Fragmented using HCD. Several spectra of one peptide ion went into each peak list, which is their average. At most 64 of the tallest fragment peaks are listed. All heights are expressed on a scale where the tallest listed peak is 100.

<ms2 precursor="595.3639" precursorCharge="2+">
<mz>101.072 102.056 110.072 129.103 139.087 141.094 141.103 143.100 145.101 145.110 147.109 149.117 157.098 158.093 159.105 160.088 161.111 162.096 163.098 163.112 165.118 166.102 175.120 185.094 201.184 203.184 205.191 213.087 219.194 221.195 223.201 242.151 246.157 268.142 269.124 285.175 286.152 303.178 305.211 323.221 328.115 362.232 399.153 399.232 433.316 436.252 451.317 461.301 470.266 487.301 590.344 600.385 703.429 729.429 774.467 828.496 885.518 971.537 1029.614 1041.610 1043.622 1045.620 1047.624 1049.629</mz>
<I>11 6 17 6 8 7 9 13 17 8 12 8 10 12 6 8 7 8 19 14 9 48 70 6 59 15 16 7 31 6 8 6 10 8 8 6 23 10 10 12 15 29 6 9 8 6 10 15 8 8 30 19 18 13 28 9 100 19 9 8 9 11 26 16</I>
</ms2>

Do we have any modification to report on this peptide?
Yes. Modification list: an iTRAQ 8-plex tag on the N-terminus.

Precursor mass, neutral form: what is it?
Evaluating 2 × (m/z − 1.00728) gives 1188.713 Da.

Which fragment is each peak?
mz,ion
175.120,y1
590.344,b3
362.232,b1
774.467,b5
286.152,y2-NH3
600.385,y5
703.429,b4
461.301,b2
729.429,y6
158.093,y1-NH3
101.072,imm. Q
303.178,y2
305.211,whole tag
828.496,y7
399.232,y3-NH3
470.266,y4-NH3
487.301,y4
102.056,imm. E

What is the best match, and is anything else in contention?
(itraq8)-GVELAIQR 0.99

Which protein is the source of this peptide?
Mannonate dehydratase (uxuA, P24215), residues 382 to 389.

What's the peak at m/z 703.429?
m/z 703.429 represents b4, namely the first 4 residues (GVEL), charge 1+.

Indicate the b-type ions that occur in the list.
b1, b2, b3, b4 and b5.

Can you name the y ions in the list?
y1, y2, y4, y5, y6 and y7.